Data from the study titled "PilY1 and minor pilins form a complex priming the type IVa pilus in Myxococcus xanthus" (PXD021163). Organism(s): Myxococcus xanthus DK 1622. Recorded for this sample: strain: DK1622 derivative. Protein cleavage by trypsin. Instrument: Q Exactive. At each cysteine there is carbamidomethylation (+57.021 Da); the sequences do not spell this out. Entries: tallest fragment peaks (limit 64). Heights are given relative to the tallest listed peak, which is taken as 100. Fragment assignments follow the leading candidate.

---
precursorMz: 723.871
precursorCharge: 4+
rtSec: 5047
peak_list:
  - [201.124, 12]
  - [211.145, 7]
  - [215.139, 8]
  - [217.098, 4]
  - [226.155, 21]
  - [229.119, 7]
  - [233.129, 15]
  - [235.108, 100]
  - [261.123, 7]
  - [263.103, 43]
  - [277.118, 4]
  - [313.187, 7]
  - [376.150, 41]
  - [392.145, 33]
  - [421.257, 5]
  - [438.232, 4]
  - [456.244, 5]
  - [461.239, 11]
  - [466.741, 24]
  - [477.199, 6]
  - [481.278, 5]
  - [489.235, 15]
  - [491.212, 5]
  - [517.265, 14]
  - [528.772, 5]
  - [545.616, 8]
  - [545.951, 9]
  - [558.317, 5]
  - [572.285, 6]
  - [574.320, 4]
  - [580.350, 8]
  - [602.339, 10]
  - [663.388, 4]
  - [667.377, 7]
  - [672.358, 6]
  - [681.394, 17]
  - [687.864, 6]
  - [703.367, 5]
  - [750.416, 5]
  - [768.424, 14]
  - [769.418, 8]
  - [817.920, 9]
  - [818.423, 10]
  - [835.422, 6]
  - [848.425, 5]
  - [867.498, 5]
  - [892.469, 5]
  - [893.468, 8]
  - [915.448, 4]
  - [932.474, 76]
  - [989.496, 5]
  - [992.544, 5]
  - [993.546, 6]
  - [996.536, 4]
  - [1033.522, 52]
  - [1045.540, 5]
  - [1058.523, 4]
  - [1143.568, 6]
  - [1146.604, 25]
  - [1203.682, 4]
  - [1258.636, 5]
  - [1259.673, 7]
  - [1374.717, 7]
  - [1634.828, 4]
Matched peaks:
int(TV): 201.12
int(IT): 215.14
int(PK): 226.16
int(EV): 229.12
int(PY-CO): 233.13
a2: 235.11
int(PY): 261.12
b2: 263.10
int(FE): 277.12
int(SPK): 313.19
int(PYD): 376.15
b3: 392.15
y3: 421.26
int(PGTVT): 456.24
int(VTPY): 461.24
y7++: 466.74
int(TPYD): 477.20
int(PKPGT): 481.28
int(PYDI): 489.24
b4: 491.21
y8++: 517.27
y13+++: 545.62
y13+++ 13C: 545.95
y4: 558.32
int(PKPGTV): 580.35
y5: 672.36
y11++: 687.86
int(PYDIIT): 703.37
y13++: 817.92
y13++ 13C: 818.42
y6: 835.42
y7-NH3: 915.45
y7: 932.47
y8: 1033.52
y18++: 1045.54
b10: 1058.52
y9: 1146.60
b12: 1258.64
y11: 1374.72
y13: 1634.83
Best match: DFEVSPKPGTVTPYDIITPYNHFVR
Est. probability: 99%
Modified residues: none
Formula: C135H198N32O39
Calculated monoisotopic mass: 2891.4494 Da
Backbone bonds with an ion: 14 of 24
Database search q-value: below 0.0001
From protein: Phosphomannomutase/phosphoglucomutase (algC, Q1CYA1)
Location: 134-158
Protein's organism: Myxococcus xanthus